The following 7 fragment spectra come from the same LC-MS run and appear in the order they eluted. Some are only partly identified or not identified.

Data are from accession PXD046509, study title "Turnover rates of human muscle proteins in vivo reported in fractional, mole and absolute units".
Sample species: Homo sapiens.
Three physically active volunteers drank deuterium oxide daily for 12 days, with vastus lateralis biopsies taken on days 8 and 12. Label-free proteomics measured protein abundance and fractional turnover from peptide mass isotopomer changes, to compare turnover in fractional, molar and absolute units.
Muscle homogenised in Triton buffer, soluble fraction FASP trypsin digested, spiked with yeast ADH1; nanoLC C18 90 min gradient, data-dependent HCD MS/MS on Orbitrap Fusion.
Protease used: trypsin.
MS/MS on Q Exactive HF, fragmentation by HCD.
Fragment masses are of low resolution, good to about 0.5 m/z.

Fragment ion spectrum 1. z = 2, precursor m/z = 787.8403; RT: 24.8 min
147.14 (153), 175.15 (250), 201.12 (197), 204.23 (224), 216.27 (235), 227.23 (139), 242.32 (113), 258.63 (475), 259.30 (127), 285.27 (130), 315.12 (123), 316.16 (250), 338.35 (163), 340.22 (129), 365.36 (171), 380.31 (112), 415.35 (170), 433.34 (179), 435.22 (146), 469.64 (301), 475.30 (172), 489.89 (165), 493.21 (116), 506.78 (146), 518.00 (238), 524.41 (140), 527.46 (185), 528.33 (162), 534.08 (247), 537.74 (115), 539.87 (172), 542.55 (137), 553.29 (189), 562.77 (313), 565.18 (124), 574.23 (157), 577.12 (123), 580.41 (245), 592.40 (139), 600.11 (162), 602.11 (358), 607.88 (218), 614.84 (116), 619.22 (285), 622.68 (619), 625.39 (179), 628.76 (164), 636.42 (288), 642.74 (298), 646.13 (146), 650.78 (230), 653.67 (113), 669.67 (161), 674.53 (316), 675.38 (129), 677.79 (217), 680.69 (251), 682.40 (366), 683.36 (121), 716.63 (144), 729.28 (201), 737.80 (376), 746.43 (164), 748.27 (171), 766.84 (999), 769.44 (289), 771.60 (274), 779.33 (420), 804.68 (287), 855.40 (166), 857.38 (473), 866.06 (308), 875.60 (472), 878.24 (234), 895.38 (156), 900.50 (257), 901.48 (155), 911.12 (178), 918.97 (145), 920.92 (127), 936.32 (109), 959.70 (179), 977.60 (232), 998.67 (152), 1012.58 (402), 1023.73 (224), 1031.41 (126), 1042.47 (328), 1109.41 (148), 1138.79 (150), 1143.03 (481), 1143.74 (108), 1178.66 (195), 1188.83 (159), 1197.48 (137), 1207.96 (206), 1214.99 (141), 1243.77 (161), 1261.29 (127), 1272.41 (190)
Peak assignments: 147.14 = y1; 433.34 = y4; 338.35 = y6(2+); 804.68 = y7; 875.60 = y8; 1012.58 = y9; 204.23 = b1; 771.60 = b6; 900.50 = b7; 415.35 = y4-18; 315.12 = b2-18; 682.40 = b5-18; 779.33 = parent-18(2+); 683.36 = b5-18 isotope; 901.48 = b7 isotope
Best match: [+43.0058]-C[+57.0215]EETHAELEASQK - very likely
Calculated mass: 1573.6679 Da
Precursor mass error: -1.1 ppm
Backbone bonds with an ion: 7 of 12

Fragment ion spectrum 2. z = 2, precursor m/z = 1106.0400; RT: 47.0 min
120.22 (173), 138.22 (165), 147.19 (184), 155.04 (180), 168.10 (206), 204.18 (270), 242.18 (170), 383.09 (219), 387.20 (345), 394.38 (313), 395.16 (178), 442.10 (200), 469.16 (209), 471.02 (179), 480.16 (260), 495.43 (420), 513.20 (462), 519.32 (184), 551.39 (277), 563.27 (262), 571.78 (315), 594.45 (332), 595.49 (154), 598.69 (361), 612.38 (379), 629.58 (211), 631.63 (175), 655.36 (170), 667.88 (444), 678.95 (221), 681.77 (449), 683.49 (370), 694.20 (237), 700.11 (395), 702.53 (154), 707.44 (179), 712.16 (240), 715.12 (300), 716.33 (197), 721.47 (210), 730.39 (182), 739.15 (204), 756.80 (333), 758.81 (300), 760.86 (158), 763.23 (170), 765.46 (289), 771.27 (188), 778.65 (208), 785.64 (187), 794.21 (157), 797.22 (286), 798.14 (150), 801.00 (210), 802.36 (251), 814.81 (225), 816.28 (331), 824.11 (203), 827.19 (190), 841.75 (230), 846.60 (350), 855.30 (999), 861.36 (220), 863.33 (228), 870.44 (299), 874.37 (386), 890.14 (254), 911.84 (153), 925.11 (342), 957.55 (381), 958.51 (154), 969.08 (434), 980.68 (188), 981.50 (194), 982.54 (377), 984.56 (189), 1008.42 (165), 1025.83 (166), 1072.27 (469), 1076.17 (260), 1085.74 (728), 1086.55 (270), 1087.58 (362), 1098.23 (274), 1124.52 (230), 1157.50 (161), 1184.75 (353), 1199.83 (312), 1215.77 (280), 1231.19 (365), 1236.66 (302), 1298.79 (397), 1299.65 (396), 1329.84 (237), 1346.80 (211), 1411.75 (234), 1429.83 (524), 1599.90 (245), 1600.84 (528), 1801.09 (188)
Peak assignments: 957.55 = y10; 1085.74 = y12; 1184.75 = y13; 1298.79 = y14; 1429.83 = y15; 1599.90 = y17; 969.08 = y20(2+); 513.20 = b5; 612.38 = b6; 683.49 = b7; 712.16 = b15(2+); 594.45 = b6-18; 1236.66 = b13-18; 655.36 = a7; 595.49 = b6-18 isotope; 958.51 = y10 isotope; 1086.55 = y12 isotope; 1299.65 = y14 isotope
Best match: [+43.0058]-SGSHTVAVMNVGAPAAGMNAAVR - likely

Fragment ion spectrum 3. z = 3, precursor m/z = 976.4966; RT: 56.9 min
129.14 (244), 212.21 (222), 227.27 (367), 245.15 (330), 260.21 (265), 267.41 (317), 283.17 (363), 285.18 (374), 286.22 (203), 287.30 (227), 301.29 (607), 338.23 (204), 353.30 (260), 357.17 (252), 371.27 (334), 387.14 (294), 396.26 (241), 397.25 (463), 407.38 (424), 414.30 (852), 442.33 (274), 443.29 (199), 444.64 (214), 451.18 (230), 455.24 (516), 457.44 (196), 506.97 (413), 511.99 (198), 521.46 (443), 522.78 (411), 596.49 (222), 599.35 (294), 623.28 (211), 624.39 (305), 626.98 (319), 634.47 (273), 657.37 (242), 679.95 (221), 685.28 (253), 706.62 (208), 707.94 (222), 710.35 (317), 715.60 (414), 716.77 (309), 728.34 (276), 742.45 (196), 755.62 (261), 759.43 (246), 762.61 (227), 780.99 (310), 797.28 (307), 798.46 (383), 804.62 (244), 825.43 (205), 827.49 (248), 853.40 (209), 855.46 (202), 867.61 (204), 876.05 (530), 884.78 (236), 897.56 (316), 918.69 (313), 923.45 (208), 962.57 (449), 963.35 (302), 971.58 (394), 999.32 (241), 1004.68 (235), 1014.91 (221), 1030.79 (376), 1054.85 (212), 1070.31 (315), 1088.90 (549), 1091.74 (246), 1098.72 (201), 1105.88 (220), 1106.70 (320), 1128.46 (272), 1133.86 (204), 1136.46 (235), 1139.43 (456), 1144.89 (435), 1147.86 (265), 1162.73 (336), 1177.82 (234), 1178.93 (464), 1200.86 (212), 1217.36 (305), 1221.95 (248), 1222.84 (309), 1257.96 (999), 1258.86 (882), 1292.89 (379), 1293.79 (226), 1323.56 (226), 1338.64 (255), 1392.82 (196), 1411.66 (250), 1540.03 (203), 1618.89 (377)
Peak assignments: 260.21 = y2; 407.38 = y3; 521.46 = y4; 634.47 = y5; 804.62 = y7; 918.69 = y8; 1106.70 = y10; 1177.82 = y11; 1292.89 = y12; 715.60 = y13(2+); 923.45 = y17(2+); 1030.79 = y20(2+); 1144.89 = y22(2+); 1257.96 = y24(2+); 285.18 = b2; 414.30 = b3; 506.97 = b9(2+); 1411.66 = b13; 876.05 = b16(2+); 1147.86 = b22(2+); 129.14 = y1-18; 396.26 = b3-18; 706.62 = b13(2+) or y13-18(2+); 1293.79 = y12 isotope
Best match: [+43.0058]-KIEPELDGSAQVTSHDASTNGLINFIK - toss-up

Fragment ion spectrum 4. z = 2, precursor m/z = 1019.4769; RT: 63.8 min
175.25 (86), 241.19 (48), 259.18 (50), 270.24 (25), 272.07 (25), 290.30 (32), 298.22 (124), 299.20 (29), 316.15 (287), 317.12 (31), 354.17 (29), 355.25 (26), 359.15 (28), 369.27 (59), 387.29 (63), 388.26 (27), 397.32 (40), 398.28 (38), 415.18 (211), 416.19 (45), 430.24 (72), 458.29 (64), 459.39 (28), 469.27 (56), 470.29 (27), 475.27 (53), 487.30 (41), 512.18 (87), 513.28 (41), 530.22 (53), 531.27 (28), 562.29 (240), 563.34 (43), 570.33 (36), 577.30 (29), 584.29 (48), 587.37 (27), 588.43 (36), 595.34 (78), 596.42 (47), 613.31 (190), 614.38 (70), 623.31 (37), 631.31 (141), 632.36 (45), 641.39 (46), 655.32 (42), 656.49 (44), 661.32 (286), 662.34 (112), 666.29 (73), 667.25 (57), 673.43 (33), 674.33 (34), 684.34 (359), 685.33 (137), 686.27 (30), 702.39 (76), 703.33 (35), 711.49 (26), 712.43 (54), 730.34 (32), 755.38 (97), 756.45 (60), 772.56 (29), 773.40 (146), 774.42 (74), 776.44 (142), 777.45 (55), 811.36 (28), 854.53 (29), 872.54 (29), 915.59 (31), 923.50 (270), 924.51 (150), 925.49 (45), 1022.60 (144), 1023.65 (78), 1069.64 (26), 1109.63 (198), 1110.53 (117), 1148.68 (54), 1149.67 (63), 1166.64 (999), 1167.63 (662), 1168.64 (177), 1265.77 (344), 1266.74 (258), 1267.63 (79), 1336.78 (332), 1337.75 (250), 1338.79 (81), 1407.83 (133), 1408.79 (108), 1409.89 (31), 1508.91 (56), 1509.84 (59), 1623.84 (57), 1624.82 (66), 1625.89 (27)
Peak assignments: 175.25 = y1; 290.30 = y2; 475.27 = y4; 562.29 = y5; 661.32 = y6; 776.44 = y7; 923.50 = y8; 1022.60 = y9; 1109.63 = y10; 1166.64 = y11; 1265.77 = y12; 1336.78 = y13; 1407.83 = y14; 1508.91 = y15; 1623.84 = y16; 259.18 = b3; 316.15 = b4; 415.18 = b5; 530.22 = b6; 631.31 = b7; 702.39 = b8; 773.40 = b9; 872.54 = b10; 458.29 = y4-17; 1148.68 = y11-18; 1149.67 = y11-17; 241.19 = b3-18; 298.22 = b4-18; 397.32 = b5-18; 512.18 = b6-18; 613.31 = b7-18; 684.34 = b8-18; 755.38 = b9-18; 854.53 = b10-18; 387.29 = a5; 674.33 = a8; 416.19 = b5 isotope; 563.34 = y5 isotope; 614.38 = b7-18 isotope; 632.36 = b7 isotope; 662.34 = y6 isotope; 685.33 = b8-18 isotope; 703.33 = b8 isotope; 756.45 = b9-18 isotope; 774.42 = b9 isotope; 777.45 = y7 isotope; 924.51 = y8 isotope; 1023.65 = y9 isotope; 1110.53 = y10 isotope; 1167.63 = y11 isotope; 1266.74 = y12 isotope; 1337.75 = y13 isotope; 1408.79 = y14 isotope; 1509.84 = y15 isotope; 1624.82 = y16 isotope
Best match: [+43.0058]-GTGGVDTAAVGSVFDVSNADR - toss-up

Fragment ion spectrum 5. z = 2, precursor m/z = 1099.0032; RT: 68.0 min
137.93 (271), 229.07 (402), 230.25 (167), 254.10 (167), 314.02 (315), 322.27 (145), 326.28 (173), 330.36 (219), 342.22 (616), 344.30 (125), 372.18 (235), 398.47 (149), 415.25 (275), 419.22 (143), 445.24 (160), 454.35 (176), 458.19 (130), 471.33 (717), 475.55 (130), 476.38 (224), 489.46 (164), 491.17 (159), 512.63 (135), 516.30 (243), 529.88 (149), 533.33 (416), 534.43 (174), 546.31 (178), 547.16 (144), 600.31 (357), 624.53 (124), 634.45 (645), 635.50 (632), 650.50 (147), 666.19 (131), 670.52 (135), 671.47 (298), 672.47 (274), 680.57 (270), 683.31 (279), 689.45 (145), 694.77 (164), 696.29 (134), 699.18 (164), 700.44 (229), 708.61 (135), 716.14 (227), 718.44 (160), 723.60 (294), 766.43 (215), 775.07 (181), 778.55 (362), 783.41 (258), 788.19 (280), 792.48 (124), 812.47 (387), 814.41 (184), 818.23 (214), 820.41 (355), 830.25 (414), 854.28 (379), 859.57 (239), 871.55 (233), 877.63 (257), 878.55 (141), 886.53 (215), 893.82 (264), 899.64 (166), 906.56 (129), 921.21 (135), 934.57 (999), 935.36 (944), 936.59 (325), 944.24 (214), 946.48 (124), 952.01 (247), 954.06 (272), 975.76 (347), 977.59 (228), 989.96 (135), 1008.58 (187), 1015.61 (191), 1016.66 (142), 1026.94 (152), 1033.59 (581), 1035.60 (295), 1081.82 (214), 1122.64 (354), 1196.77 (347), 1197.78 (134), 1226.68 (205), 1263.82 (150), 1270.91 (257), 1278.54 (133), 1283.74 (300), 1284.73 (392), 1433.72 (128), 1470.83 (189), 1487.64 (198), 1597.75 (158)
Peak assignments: 476.38 = y5; 533.33 = y6; 634.45 = y7; 820.41 = y8; 877.63 = y9; 934.57 = y10; 1033.59 = y11; 1196.77 = y12; 1283.74 = y13; 1597.75 = y16; 229.07 = b2; 342.22 = b3; 471.33 = b4; 600.31 = b5; 671.47 = b6; 516.30 = y6-17; 1015.61 = y11-18; 454.35 = b4-17; 700.44 = a7; 886.53 = a8; 534.43 = y6 isotope; 878.55 = y9 isotope; 1016.66 = y11-18 isotope; 1197.78 = y12 isotope
Best match: [+43.0058]-GQIEEAGWSYVGGWTGQGGSK - very likely
Calculated mass: 2195.9872 Da
Precursor mass error: +2.1 ppm
Backbone bonds with an ion: 14 of 20

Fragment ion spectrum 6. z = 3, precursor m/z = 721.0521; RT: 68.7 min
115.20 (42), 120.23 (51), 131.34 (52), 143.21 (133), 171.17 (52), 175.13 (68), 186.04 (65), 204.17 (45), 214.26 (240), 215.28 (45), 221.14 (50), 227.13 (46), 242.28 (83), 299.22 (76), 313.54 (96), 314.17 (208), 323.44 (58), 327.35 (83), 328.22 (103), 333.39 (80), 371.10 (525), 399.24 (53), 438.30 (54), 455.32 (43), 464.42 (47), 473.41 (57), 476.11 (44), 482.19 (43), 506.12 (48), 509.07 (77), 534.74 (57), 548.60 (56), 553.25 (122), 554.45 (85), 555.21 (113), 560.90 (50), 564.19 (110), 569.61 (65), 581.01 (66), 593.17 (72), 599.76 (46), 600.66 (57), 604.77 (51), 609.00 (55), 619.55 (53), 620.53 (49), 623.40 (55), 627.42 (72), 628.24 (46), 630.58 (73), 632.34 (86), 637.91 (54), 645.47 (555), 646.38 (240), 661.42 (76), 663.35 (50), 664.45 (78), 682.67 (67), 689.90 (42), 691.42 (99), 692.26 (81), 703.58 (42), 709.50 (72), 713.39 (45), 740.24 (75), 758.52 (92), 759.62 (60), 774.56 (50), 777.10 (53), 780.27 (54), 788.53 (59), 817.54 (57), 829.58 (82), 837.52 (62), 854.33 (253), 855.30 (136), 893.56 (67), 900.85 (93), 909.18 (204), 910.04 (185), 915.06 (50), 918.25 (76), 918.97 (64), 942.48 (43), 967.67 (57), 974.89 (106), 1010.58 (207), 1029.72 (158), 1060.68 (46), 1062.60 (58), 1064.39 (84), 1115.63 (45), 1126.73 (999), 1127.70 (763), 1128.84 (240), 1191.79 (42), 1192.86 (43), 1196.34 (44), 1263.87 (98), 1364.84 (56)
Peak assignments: 645.47 = y5; 758.52 = y6; 829.58 = y7; 1029.72 = y9; 1126.73 = y10; 564.19 = y10(2+); 1263.87 = y11; 632.34 = y11(2+); 1364.84 = y12; 854.33 = y15(2+); 918.25 = y16(2+); 974.89 = y17(2+); 143.21 = b1; 214.26 = b2; 327.35 = b3; 455.32 = b4; 627.42 = y5-18; 909.18 = y16-18(2+); 438.30 = b4-17; 664.45 = b6-18; 1115.63 = b10-17; 115.20 = a1; 646.38 = y5 isotope; 1127.70 = y10 isotope
Best match: [+43.0058]-VAIQLNDTHPSLAIPELMR - very likely
Calculated mass: 2160.1361 Da
Precursor mass error: -0.8 ppm
Backbone bonds with an ion: 11 of 18

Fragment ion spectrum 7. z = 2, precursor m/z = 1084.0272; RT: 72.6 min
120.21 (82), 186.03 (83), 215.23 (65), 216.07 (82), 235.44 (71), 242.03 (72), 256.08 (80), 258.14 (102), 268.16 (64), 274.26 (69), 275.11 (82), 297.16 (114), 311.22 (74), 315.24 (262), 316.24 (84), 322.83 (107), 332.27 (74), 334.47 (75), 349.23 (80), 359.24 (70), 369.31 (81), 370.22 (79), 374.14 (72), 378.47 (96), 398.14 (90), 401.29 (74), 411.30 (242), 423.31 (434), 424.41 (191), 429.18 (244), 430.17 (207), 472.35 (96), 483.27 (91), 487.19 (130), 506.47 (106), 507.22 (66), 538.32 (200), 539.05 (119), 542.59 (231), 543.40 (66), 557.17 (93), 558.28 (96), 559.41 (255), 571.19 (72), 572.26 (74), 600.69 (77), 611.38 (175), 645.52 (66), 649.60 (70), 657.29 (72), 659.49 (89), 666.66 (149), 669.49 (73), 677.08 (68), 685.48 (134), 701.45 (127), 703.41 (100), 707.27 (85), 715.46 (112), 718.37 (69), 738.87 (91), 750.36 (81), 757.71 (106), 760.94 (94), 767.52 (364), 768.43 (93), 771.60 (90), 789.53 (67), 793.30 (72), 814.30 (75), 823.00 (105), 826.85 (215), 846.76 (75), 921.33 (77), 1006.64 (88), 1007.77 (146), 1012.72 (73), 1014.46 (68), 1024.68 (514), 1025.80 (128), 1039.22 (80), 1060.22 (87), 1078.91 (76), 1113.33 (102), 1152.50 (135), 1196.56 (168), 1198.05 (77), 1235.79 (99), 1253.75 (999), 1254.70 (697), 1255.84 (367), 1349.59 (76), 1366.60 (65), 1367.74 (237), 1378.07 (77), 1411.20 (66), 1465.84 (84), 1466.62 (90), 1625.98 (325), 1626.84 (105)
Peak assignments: 423.31 = y3; 538.32 = y4; 666.66 = y6; 767.52 = y7; 1024.68 = y10; 1196.56 = y12; 1253.75 = y13; 1366.60 = y14; 1465.84 = y15; 1625.98 = y16; 315.24 = b3; 429.18 = b4; 542.59 = b5; 1006.64 = y10-18; 1235.79 = y13-18; 297.16 = b3-18; 411.30 = b4-18; 685.48 = b6-17; 401.29 = a4; 120.21 = imm F; 543.40 = b5 isotope; 768.43 = y7 isotope; 1025.80 = y10 isotope; 1254.70 = y13 isotope; 1626.84 = y16 isotope
Best match: [+43.0058]-GITNLC[+57.0215]VIGGDGSLTGADTFR - likely